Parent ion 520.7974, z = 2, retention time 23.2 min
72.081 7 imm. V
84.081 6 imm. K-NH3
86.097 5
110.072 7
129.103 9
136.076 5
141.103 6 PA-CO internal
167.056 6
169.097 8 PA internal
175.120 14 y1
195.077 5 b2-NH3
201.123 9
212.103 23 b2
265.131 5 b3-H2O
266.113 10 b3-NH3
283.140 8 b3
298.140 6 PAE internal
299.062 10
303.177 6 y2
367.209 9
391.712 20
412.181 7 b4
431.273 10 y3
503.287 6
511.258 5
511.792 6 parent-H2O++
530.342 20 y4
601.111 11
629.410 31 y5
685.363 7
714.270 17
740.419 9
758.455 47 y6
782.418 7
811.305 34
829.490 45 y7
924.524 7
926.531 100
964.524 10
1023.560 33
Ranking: {"NPAEVVKQR": 0.99}
PTMs: none
Elemental formula: C44H77N15O14
Explained intensity: 45%
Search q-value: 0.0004
Residues whose order the peaks leave open: N1-P2

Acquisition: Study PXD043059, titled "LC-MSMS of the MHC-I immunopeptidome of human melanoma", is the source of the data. The specimen is from Homo sapiens. Recorded for this sample: extract: MHC class I immunoprecipitated peptides. Enzyme field: none; sample not digested. Which instrument? orbitrap.